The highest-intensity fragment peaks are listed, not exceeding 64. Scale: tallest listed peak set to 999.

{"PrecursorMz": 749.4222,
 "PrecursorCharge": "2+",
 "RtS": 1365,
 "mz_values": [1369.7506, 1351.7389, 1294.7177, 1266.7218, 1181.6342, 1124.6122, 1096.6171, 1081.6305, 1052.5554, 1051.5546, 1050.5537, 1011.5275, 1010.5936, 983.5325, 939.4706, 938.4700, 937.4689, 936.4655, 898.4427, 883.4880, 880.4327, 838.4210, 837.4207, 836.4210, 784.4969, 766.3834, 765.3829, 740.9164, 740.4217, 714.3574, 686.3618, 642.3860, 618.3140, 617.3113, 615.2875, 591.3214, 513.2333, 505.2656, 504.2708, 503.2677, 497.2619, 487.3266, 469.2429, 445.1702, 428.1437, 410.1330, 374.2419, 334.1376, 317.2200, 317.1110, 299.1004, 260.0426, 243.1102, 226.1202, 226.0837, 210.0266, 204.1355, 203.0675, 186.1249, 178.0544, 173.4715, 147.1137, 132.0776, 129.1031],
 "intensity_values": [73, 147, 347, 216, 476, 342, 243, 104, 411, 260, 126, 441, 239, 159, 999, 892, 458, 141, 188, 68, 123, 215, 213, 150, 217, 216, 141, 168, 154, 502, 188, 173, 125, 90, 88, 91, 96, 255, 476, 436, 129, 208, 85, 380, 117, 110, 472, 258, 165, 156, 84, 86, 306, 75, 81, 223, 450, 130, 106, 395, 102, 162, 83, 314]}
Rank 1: RGGTENVPSIIGLGK, high, 99%
Modified residues: none; Elemental formula: C64H112N20O21; Precursor error: -0.8 ppm; Share of listed intensity explained: 40%; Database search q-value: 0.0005; Protein: Cysteine desulfurase (nifS, Q1Q2D8); Protein's organism: Kuenenia stuttgartiensis; Order not fixed by the main ion series: R1-N6, P8-S9
What each peak is: [(714.3574, "b7"), (1181.6342, "b12"), (374.2419, "y4"), (204.1355, "y2"), (1011.5275, "b10"), (1294.7177, "b13"), (1124.6122, "b11"), (129.1031, "y1-H2O"), (1096.6171, "a11"), (784.4969, "y8"), (1266.7218, "y13-H2O"), (487.3266, "y5"), (898.4427, "b9"), (686.3618, "a7"), (740.9164, "precursor-NH3 2+"), (317.2200, "y3"), (147.1137, "y1"), (983.5325, "a10"), (740.4217, "precursor-H2O 2+"), (1351.7389, "b14"), (497.2619, "b10-H2O 2+"), (880.4327, "b9-H2O"), (186.1249, "y2-H2O"), (591.3214, "b12 2+"), (615.2875, "b6")]

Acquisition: This one is from Candidatus Kuenenia stuttgartensis. Recorded for this sample: run type: fraction series; strain: CSTR1; material: cell extract; extract: size exclusion fraction F17 (0.5 mL); fraction: F17. Proteolytic enzyme: trypsin. Recorded with HCD fragmentation (instrument: Orbitrap Fusion).